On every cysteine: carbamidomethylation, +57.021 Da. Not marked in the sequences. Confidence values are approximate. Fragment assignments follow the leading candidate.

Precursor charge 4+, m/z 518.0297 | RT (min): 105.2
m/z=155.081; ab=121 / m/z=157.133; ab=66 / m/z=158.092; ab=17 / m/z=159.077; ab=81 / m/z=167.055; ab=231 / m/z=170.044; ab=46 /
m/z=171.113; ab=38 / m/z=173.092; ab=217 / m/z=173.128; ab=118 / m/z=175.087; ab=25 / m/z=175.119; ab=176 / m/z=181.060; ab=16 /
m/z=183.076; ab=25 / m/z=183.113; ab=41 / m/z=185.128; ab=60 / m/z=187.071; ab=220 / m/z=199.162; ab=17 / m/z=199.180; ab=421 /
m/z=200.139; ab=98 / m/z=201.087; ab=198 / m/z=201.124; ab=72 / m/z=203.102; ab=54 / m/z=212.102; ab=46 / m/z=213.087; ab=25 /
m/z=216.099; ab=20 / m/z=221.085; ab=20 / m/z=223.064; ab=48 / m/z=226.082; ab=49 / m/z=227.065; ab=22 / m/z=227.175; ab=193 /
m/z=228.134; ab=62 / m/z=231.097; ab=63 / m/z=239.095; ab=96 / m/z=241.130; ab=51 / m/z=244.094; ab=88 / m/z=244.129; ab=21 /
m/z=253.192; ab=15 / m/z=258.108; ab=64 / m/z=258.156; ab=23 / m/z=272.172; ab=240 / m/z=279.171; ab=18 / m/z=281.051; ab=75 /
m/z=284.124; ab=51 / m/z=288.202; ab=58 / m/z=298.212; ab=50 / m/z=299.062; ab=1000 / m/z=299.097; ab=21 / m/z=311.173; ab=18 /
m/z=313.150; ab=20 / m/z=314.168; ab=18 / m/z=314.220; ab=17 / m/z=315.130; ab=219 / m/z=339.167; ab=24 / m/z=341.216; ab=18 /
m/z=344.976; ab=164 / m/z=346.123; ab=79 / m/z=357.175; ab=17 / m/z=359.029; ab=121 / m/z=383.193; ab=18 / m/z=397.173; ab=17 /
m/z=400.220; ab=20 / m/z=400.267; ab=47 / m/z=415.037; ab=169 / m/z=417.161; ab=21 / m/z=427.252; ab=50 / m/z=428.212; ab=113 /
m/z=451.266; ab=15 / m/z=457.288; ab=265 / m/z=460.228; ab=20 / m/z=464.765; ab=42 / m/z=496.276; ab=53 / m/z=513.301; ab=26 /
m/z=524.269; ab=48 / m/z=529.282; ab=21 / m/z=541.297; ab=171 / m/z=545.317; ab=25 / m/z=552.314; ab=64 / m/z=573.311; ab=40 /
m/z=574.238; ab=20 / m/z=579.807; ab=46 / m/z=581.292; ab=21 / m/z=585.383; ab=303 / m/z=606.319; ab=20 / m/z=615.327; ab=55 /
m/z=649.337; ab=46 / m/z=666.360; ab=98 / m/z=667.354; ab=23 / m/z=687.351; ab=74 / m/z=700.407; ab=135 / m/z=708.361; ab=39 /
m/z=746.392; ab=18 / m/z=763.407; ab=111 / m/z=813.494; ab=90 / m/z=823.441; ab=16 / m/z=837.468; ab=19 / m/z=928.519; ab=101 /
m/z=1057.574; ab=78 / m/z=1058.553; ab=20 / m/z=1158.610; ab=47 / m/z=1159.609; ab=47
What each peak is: 175.119 y1, 272.172 y2, 400.267 y3, 457.288 y4, 585.383 y5, 700.407 y6, 813.494 y7, 928.519 y8, 464.765 y8++, 1057.574 y9, 529.282 y9++, 1158.610 y10, 579.807 y10++, 615.327 y11++, 708.361 y13++, 227.175 b2, 298.212 b3, 427.252 b4, 541.297 b5, 158.092 y1-NH3, 606.319 y11-H2O++, 524.269 b5-NH3, 199.180 a2, 513.301 a5, 258.108 internal-GEA, 314.168 internal-LAE, 314.220 internal-KGK, 315.130 internal-AEN, 339.167 internal-ENL-H2O, 346.123 internal-TED, 357.175 internal-ENL, 417.161 internal-ATED, 428.212 internal-LAEN, 1159.609 y10 iso1
Proposed peptide: ILAENLGEATEDLDKGKPR (99%)
PTMs: none; Formula: C88H149N25O32; Theoretical neutral mass: 2068.0800 Da; Bonds covered: 16 of 18; Protein: Intermembrane lipid transfer protein VPS13C (Vps13c, Q8BX70); Position in protein: 1364-1382; Organism: Mus musculus; Neutral mass: 2068.090 Da

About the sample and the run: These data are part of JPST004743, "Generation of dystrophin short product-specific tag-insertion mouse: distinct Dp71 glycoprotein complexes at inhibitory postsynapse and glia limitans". Sampled organism(s): Mus musculus. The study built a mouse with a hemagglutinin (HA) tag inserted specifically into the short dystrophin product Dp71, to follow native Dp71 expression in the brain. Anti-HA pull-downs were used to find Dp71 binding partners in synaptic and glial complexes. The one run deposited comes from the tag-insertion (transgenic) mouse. Anti-HA immunoprecipitation of Dp71 complexes from adult mouse brain tissue; LC-MS/MS on a Q Exactive. Proteins were subjected to digestion with trypsin. Run on Q Exactive, fragmented with HCD.